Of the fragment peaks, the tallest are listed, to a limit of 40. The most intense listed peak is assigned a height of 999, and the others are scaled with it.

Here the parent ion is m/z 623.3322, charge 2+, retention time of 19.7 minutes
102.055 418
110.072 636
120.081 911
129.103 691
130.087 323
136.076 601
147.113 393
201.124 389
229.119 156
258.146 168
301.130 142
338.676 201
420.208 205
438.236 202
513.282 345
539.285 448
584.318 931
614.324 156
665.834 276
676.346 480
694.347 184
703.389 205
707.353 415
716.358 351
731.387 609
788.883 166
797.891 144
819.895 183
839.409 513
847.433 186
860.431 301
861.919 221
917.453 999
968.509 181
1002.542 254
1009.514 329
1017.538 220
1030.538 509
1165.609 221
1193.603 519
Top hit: EVGIEFHSLSK
Confidence: 90%
Lower-ranked matches: none close
Elemental formula: C56H88N14O18
Calculated monoisotopic mass: 1244.6401 Da
Explained intensity: 31%
Source protein: Aminotransferase (DEACI_0361, A0A8S0XCI3)
Organism: Acididesulfobacillus acetoxydans
Observed mass: 1244.650 Da
Ions assigned:
102.055	a1
110.072	immonium H
120.081	immonium F
129.103	y1-H2O
130.087	y1-NH3
147.113	y1
201.124	a2
229.119	b2
258.146	a3
614.324	parent-H2O 2+
847.433	y7
1017.538	y9
Apparently also in the isolation window: VRQEAFEGLYHTYQK/3 at m/z 623.65, with y3 438.236, y4 539.285, b5 584.318, y5 676.346, b6 731.387, y6 839.409, b7 860.431, b8 917.453, y8 1009.514, b9 1030.538, b10 1193.603

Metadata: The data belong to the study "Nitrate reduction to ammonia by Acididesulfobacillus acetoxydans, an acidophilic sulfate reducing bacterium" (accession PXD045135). Species sampled: Acididesulfobacillus acetoxydans. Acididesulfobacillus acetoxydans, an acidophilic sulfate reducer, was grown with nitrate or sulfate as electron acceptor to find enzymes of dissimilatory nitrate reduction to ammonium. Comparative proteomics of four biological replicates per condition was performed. Sample details: strain: DSM 29876; material: cells; medium: anoxic basal medium with glycerol and yeast extract; time: mid-exponential phase; treatment: nitrate as electron acceptor (20 mM nitrate). Proteolytic enzyme: trypsin. The peptide ions were fragmented by HCD; the mass spectrometer was Orbitrap Exploris 480.